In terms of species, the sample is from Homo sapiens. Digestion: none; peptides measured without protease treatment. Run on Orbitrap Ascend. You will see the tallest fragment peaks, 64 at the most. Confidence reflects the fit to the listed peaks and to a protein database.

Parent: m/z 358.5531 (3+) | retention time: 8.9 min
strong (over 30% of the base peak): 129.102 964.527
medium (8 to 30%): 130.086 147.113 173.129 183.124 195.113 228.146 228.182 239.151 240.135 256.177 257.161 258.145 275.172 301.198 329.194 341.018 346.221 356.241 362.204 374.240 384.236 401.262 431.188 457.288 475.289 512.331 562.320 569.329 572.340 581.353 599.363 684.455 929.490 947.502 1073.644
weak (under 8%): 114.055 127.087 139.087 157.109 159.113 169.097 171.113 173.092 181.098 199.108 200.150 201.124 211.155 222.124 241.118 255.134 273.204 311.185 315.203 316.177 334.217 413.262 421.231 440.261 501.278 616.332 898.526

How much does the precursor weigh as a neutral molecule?
1072.637 Da, which is the difference m/z − 1.00728 multiplied by 3.

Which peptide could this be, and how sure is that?
RVQKSISQK
Assignment confidence: firm
Lower-ranked matches: none in contention

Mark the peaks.
ion	m/z
y_1-H2O	129.102
y_1-NH3	130.086
y_1	147.113
y_3-NH3++	173.092
a_2	228.182
b_2-NH3	239.151
b_2	256.177
y_2-H2O	257.161
y_2-NH3	258.145
y_2	275.172
a_3	356.241
y_3	362.204
b_3	384.236
y_4	475.289
b_4	512.331
y_5	562.320
b_5-H2O	581.353
b_5	599.363
precursor	1073.644

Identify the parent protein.
Histone deacetylase complex subunit SAP30L (SAP30L, Q9HAJ7), residues 50 to 58.

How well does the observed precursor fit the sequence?
theoretical_mz=358.5524; error=+2.0 ppm.

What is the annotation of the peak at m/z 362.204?
You are looking at y_3 at m/z 362.204, which corresponds to the last 3 residues (SQK), charge 1+.